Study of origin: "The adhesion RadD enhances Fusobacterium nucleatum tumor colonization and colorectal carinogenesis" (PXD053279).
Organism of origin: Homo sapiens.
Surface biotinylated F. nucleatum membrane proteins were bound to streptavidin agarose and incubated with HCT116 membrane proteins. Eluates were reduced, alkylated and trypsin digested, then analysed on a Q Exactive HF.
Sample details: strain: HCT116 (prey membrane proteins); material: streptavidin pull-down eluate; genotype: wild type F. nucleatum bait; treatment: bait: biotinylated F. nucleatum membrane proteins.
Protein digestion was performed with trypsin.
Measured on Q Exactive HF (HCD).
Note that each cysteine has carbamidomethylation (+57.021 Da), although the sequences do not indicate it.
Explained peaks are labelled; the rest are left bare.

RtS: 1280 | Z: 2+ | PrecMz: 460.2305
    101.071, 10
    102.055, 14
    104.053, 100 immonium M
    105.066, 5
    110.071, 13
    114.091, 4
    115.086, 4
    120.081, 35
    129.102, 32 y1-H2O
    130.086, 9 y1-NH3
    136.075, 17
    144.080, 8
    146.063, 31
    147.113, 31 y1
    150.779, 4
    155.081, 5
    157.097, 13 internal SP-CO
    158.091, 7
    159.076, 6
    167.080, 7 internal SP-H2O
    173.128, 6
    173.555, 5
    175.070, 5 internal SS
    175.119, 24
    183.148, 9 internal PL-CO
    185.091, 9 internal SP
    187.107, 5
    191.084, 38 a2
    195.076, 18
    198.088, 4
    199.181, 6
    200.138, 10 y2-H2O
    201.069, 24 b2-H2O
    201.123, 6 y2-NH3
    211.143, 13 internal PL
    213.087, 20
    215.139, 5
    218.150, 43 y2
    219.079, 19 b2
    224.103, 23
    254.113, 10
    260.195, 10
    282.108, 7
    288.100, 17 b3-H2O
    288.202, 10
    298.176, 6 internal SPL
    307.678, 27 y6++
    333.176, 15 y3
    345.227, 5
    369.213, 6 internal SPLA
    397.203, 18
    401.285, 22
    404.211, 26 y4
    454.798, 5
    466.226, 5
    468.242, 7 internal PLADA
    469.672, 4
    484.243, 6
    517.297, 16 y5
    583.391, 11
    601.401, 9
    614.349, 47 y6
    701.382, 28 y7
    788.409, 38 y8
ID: MSSPLADAK, very high, 99%
Chemical formula: C38H66N10O14S
Precursor mass error: -1.8 ppm
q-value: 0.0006
Protein: Nuclear pore complex protein Nup153 (NUP153, P49790)
Measured neutral mass: 918.446 Da
Residues the ladder does not order: none